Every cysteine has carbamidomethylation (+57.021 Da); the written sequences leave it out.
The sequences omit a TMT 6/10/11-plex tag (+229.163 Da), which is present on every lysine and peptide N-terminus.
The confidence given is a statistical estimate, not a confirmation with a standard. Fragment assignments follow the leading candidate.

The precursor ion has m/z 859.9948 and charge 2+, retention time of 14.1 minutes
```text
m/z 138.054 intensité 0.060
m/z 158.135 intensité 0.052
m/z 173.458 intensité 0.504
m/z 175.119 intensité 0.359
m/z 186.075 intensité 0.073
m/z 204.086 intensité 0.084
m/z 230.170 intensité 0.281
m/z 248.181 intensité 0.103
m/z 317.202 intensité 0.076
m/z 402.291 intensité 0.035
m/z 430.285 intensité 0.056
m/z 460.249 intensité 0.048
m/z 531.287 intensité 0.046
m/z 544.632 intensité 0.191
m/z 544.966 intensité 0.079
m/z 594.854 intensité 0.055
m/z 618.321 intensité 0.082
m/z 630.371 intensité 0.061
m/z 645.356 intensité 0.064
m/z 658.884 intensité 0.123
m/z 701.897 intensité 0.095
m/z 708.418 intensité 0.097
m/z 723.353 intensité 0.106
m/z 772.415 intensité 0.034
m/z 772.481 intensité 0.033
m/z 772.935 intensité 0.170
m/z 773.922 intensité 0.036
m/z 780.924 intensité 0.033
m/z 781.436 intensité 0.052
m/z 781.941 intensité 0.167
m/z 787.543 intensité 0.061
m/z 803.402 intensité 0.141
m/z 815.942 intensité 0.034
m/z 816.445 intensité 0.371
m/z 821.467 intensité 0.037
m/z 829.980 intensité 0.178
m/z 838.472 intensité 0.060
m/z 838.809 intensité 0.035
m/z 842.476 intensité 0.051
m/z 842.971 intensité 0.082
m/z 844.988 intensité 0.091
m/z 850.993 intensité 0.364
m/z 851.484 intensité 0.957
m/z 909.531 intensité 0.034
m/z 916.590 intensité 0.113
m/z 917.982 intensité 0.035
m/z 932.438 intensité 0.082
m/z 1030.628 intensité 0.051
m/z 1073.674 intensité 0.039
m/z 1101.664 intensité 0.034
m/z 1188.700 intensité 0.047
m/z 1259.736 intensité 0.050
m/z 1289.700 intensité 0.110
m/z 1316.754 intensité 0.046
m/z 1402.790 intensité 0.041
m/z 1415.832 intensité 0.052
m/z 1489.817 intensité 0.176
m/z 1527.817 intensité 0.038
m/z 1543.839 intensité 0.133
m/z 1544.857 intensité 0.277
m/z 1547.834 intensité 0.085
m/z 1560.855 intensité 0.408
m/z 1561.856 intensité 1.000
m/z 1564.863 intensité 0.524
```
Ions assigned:
175.119	y1 +R
460.249	y4 +GVE
531.287	y5 +A
618.321	y6 +S
803.402	y8 +NA
932.438	y9 +E
1289.700	y10 +K
645.356	y10²⁺
1402.790	y11 +I
701.897	y11²⁺
317.202	b1 +S
430.285	b2 +I
787.543	b3 +K
916.590	b4 +E
1030.628	b5 +N
1101.664	b6 +A
1188.700	b7 +S
594.854	b7²⁺
1259.736	b8 +A
630.371	b8²⁺
1316.754	b9 +G
658.884	b9²⁺
1415.832	b10 +V
708.418	b10²⁺
1544.857	b11 +E
772.935	b11²⁺
402.291	a2
1073.674	a6
850.993	precursor-H2O²⁺
851.484	precursor-NH3²⁺
230.170	intact tag
Putative peptide: SIKENASAGVER
Confidence: very strong
Molecular formula: C67[13C]8H129N19[15N]2O24
Theoretical neutral mass: 1717.9728 Da
Matched intensity: 45%
Residues whose order the peaks leave open: none

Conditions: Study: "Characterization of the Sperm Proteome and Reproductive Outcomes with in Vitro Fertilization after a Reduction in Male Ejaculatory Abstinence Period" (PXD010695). Organism of origin: Homo sapiens. The sample: material: sperm from semen; clinical group: normal. Proteolytic enzyme: trypsin. Instrument used: Orbitrap Fusion. Fragmentation used: HCD.